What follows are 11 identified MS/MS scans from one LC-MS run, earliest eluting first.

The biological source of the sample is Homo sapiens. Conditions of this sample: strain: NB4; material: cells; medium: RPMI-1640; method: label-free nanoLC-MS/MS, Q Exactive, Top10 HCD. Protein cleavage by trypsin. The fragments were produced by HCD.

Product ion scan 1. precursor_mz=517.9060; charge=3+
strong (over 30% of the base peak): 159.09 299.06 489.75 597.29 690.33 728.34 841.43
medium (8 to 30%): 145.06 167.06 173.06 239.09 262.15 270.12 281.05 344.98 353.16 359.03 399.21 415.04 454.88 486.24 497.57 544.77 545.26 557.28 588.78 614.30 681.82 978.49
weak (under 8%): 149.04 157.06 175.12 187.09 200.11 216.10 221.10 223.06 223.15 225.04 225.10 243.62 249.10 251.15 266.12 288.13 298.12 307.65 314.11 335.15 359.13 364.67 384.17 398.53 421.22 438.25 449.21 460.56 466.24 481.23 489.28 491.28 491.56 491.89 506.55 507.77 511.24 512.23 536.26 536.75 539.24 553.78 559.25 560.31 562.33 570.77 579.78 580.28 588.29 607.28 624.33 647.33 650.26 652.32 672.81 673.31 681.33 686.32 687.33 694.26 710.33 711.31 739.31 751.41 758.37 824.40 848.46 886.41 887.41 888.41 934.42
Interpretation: [+43.0058]-EWSQHINGASHSR, 99%
Theoretical neutral mass: 1550.6975 Da
Precursor error: -0.8 ppm
Assignments: a1 145.06, immonium W 159.09, b1 173.06, y1 175.12, y3(2+) 200.11, internal SQ 216.10, internal HI-28 223.15, internal SH 225.10, y4(2+) 243.62, internal HI 251.15, y2 262.15, internal QH 266.12, y6(2+) 307.65, internal SQH-18 335.15, internal SQH 353.16, b2 359.13, y7(2+) 364.67, y11(3+) 398.53, y3 399.21, y8(2+) 421.22, y12(3+) 460.56, internal SQHI 466.24, y9-17(2+) 481.23, y4 486.24, y9(2+) 489.75, precursor-17(3+) 512.23, internal WSQH 539.24, y10-18(2+) 544.77, y10-17(2+) 545.26, y10(2+) 553.78, y5 557.28, y11-18(2+) 588.29, y11-17(2+) 588.78, y11(2+) 597.29, y6 614.30, y12-18(2+) 681.33, y12-17(2+) 681.82, y12(2+) 690.33, b5-17 694.26, y7-18 710.33, y7-17 711.31, y7 728.34, y8-17 824.40, y8 841.43, y9 978.49

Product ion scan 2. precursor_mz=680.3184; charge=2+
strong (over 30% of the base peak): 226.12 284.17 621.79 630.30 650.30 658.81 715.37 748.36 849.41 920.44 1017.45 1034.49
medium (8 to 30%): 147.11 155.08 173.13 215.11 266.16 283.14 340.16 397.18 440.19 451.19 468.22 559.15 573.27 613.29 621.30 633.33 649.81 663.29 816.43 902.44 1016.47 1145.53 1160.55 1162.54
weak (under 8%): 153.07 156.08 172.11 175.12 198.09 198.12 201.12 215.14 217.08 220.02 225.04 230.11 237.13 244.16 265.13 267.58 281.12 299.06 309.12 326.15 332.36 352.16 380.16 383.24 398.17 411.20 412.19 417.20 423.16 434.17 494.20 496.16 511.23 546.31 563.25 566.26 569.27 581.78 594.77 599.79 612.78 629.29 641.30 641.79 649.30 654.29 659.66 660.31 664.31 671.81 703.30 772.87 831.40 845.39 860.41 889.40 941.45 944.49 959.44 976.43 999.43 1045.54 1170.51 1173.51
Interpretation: [+43.0058]-GPQNATDSYVHK, 99%
Theoretical neutral mass: 1358.6215 Da
Precursor error: +0.6 ppm
Assignments: y1 147.11, b2 198.09, internal PQ-28 198.12, internal TD 217.08, internal PQ 226.12, internal VH 237.13, y2-18 266.16, y2 284.17, b3-17 309.12, b3 326.15, internal PQN 340.16, y3 383.24, internal PQNA 411.20, b4-17 423.16, b4 440.19, b5-17 494.20, b5 511.23, y4 546.31, y10-17(2+) 573.27, y10(2+) 581.78, y11-18(2+) 621.30, y11-17(2+) 621.79, y11(2+) 630.30, y5 633.33, precursor-17(2+) 671.81, y6 748.36, y7-18 831.40, y7 849.41, y8-18 902.44, y8 920.44, y9-18 1016.47, y9-17 1017.45, y9 1034.49, y10-17 1145.53, y10 1162.54

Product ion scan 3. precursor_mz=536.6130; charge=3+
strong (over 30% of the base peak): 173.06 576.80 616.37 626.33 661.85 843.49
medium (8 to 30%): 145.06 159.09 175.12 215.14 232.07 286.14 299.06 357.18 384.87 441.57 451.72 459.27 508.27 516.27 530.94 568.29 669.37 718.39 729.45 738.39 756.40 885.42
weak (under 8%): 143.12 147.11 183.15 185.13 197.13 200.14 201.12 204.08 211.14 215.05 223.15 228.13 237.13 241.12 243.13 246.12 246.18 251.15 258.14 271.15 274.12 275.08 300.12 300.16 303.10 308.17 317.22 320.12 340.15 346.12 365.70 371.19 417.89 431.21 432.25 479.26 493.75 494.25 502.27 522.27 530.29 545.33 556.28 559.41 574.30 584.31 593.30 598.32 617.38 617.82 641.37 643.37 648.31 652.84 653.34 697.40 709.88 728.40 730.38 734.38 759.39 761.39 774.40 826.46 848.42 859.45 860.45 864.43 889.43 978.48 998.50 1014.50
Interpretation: [+43.0058]-EIAVHIGDRDNAVR, 99%
Theoretical neutral mass: 1606.8176 Da
Precursor error: -0.2 ppm
Assignments: a1 145.06, b1 173.06, y1 175.12, internal IA 185.13, internal HI-28 223.15, internal VH 237.13, internal HI 251.15, a2 258.14, b2 286.14, internal AVH 308.17, b3 357.18, y6(2+) 365.70, y11(3+) 417.89, y12(3+) 441.57, y8(2+) 451.72, y4 459.27, y13(3+) 479.26, y9(2+) 508.27, precursor-17(3+) 530.94, y5-18 556.28, y10-17(2+) 568.29, y5 574.30, y10(2+) 576.80, b5 593.30, y11-17(2+) 617.82, y11(2+) 626.33, y12-18(2+) 652.84, y12-17(2+) 653.34, y12(2+) 661.85, y13-17(2+) 709.88, y13(2+) 718.39, y8-17 885.42, y9-17 998.50
Probable co-eluting peptide: SPDMLAHFR [z=2] - b3 300.12, y5 643.37, y6 774.40, y7 889.43

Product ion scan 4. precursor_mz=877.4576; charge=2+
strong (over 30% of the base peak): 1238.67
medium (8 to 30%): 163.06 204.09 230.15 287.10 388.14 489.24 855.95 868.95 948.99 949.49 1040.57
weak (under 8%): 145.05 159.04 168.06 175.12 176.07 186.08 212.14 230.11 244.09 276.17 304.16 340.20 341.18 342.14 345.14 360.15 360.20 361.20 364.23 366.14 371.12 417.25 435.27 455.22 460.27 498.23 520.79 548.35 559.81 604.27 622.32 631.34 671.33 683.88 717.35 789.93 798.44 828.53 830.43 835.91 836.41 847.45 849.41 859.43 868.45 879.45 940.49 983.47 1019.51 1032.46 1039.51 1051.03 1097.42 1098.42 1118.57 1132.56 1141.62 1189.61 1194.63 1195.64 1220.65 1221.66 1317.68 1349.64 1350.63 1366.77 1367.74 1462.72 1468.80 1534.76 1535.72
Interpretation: [+43.0058]-DQTKPTPLILDEQGR, 99%
Theoretical neutral mass: 1752.9006 Da
Precursor error: +0.0 ppm
Assignments: b1 159.04, y1 175.12, internal TK-18 212.14, internal QT 230.11, internal TK 230.15, b2 287.10, a3 360.15, y3 360.20, b3-17 371.12, b3 388.14, y4 489.24, b4-18 498.23, y9(2+) 520.79, y5 604.27, y12(2+) 683.88, y6 717.35, y14-17(2+) 789.93, y14(2+) 798.44, y7 830.43, precursor-18(2+) 868.45, precursor-17(2+) 868.95, y9 1040.57, y10 1141.62, y11-18 1220.65, y11 1238.67, y12 1366.77

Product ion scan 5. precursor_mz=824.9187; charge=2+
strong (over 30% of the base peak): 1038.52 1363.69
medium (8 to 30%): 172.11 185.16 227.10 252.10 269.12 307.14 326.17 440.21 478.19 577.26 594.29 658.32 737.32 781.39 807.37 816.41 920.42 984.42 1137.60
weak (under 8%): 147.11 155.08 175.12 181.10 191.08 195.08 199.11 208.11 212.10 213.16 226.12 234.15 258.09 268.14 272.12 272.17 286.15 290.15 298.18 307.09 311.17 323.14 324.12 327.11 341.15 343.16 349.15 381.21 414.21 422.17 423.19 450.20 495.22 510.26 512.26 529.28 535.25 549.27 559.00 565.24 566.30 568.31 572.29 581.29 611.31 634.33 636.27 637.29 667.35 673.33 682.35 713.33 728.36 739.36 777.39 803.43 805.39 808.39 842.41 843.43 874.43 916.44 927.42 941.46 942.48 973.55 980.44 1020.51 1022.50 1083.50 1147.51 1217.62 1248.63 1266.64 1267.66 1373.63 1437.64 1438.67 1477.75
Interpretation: [+43.0058]-KNPEVPVNFAEFSK, 99%
Theoretical neutral mass: 1647.8257 Da
Precursor error: -1.7 ppm
Assignments: y1 147.11, b1 172.11, internal PE-28 199.11, internal NP 212.10, internal PE 227.10, y2 234.15, b2-18 268.14, b2-17 269.12, b2 286.15, internal PVN 311.17, internal NPE-18 323.14, internal PEV 326.17, internal NPE 341.15, y3 381.21, b4-17 495.22, y4 510.26, b4 512.26, y5 581.29, b5-17 594.29, b5 611.31, internal PVNFAE 658.32, y12(2+) 682.35, y6 728.36, y13(2+) 739.36, precursor-17(2+) 816.41, y7 842.41, y8 941.46, y9-18 1020.51, y9 1038.52, y10 1137.60, y11-18 1248.63, y11 1266.64, y12 1363.69, y13 1477.75

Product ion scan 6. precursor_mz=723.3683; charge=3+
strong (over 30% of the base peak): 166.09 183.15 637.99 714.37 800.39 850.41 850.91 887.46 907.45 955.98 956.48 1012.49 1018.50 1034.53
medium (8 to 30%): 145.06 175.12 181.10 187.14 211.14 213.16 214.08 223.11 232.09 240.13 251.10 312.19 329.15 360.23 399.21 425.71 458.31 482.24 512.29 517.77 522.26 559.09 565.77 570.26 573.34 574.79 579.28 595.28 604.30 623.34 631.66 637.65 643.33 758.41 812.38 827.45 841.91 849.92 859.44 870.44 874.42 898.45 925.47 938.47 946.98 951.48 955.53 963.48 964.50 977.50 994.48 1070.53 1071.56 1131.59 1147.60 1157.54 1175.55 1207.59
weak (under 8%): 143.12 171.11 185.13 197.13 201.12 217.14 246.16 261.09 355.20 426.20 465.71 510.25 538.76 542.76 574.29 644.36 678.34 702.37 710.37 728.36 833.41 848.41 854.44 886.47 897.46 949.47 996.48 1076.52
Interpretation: [+43.0058]-TLPLTGSTFHDQIAMLSHR, 99%
Theoretical neutral mass: 2167.0844 Da
Precursor error: -0.6 ppm
Assignments: b1 145.06, y1 175.12, b2-18 240.13, internal PLT 312.19, b3 355.20, y3 399.21, y4 512.29, y10(2+) 604.30, y17(3+) 637.65, y17(3+) 13C 637.99, y5 643.33, y6 714.37, y12(2+) 728.36, y14(2+) 800.39, y7 827.45, y15-18(2+) 841.91, y15(2+) 850.91, y16-18(2+) 898.45, y16(2+) 907.45, y8-17 938.47, y17-18(2+) 946.98, y17(2+) 955.98, y17(2+) 13C 956.48, y9 1070.53, y10 1207.59

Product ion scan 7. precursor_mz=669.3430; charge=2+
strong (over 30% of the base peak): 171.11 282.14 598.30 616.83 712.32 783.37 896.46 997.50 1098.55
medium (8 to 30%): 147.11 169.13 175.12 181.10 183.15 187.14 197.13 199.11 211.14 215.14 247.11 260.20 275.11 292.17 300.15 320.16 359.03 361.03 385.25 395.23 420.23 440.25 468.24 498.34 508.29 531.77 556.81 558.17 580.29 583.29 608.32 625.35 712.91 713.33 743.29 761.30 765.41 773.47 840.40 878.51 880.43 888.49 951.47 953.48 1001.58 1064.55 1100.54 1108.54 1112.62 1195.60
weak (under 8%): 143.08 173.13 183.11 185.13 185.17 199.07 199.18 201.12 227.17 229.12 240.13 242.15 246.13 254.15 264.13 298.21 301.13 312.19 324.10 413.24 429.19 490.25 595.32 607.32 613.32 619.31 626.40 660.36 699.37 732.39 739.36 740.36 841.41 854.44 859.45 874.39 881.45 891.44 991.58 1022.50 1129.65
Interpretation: [+43.0058]-VPTTLAEYC[+57.0215]IK, 99%
Theoretical neutral mass: 1336.6697 Da
Precursor error: +1.3 ppm
Assignments: b1 143.08, y1 147.11, b2 240.13, y2 260.20, internal PTT-18 282.14, internal PTT 300.15, internal PTTL 413.24, y3 420.23, y8-18(2+) 490.25, y4 583.29, y10(2+) 598.30, internal PTTLAE 613.32, y6 783.37, y7 896.46, y8 997.50, y9 1098.55, y10 1195.60

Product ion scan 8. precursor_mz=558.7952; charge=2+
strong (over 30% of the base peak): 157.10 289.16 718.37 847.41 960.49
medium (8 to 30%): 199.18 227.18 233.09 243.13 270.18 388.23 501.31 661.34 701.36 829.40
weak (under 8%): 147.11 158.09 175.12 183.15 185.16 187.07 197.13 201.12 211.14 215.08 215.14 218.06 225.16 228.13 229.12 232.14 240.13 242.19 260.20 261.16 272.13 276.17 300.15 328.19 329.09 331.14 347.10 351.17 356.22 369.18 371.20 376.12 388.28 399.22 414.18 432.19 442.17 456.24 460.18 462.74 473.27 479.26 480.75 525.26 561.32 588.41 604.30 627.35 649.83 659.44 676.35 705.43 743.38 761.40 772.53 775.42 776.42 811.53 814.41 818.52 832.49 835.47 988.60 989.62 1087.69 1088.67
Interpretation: [+43.0058]-LLEGC[+57.0215]LVGGR, 99%
Theoretical neutral mass: 1115.5757 Da
Precursor error: +0.1 ppm
Assignments: b1 157.10, y1-17 158.09, y1 175.12, internal EG 187.07, internal LE-28 215.14, internal GC[+57.0215] 218.06, y2 232.14, a2 242.19, internal LE 243.13, b2 270.18, y3-17 272.13, y3 289.16, internal LEG 300.15, internal EGC[+57.0215]-18 329.09, internal GC[+57.0215]L 331.14, internal EGC[+57.0215] 347.10, y7-17(2+) 351.17, y4-17 371.20, y4 388.23, b3 399.22, b4 456.24, internal LEGC[+57.0215] 460.18, y9(2+) 480.75, y5 501.31, y6 661.34, y7 718.37, y8-18 829.40, y8 847.41, y9 960.49

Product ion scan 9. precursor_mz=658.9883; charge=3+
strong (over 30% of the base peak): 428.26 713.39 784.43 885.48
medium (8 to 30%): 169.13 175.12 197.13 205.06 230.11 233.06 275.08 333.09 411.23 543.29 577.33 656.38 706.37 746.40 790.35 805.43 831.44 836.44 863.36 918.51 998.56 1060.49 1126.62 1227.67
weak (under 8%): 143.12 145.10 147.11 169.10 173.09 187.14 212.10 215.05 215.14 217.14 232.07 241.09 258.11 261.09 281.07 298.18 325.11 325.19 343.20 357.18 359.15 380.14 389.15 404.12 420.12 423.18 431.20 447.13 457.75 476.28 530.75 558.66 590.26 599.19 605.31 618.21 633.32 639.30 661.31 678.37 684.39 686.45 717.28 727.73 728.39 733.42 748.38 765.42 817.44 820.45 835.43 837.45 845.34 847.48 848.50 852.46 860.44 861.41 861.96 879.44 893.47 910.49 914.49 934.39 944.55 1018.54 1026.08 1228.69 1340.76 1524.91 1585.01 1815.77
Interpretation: [+43.0058]-AC[+57.0215]GDSTLTQITAGLDPVGR, 99%
Theoretical neutral mass: 1973.9477 Da
Precursor error: -2.3 ppm
Assignments: internal TA-28 145.10, internal PV-28 169.13, internal TA 173.09, y1 175.12, internal TL-28 187.14, internal PV 197.13, internal TQ-18 212.10, internal TL 215.14, internal TQ 230.11, b2 275.08, internal LTQ-18 325.19, internal C[+57.0215]GD 333.09, internal LTQ 343.20, internal AGLD 357.18, internal C[+57.0215]GDS 420.12, y4 428.26, b4 447.13, y5 543.29, y6 656.38, y7 713.39, y8 784.43, y9 885.48, y10 998.56, y11 1126.62, y12 1227.67, y13 1340.76

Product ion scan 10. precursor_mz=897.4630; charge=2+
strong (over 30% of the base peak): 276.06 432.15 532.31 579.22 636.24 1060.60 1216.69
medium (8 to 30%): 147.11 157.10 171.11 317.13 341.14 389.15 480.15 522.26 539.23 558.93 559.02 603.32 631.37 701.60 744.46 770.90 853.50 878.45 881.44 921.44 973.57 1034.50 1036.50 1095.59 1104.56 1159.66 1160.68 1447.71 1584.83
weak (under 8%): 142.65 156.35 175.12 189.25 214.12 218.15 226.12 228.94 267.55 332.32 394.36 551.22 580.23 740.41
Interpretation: [+42.0106]-LC[+57.0215]DFGVSTQLVNSIAK, 99%
Theoretical neutral mass: 1792.9029 Da
Precursor error: +4.7 ppm
Assignments: y1 147.11, y2 218.15, internal C[+57.0215]DFG 480.15, y5 532.31, y6 631.37, y7 744.46, y9 973.57, y10 1060.60, y11 1159.66, y12 1216.69

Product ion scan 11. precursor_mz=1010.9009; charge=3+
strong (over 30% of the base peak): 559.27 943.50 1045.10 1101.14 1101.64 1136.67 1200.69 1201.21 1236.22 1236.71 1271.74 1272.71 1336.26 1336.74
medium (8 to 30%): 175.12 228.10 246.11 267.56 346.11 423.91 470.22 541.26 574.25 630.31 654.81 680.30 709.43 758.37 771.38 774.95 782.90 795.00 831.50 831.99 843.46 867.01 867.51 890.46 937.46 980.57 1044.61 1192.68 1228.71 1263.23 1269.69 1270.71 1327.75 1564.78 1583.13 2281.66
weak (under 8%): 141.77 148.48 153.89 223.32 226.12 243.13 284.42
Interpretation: TGSLEAAQALQNLALMRPELVIPPVLER with an M+1 precursor, 90%
Theoretical neutral mass: 3028.6743 Da
Assignments: y1 175.12, b3-18 228.10, internal LE 243.13, b3 246.11, b5-18 470.22, b6-18 541.26, b6 559.27, b7 630.31, y12(2+) 709.43, b8 758.37, y13(2+) 774.95, y14(2+) 831.50, y15(2+) 867.01, y15(2+) 13C 867.51, y17(2+) 980.57, y18(2+) 1044.61, y18(2+) 13C 1045.10, y19(2+) 1101.14, y19(2+) 13C 1101.64, y20(2+) 1136.67, y21(2+) 1200.69, y22(2+) 1236.22, y23-17(2+) 1263.23, y23(2+) 1271.74, y24-17(2+) 1327.75, y24(2+) 1336.26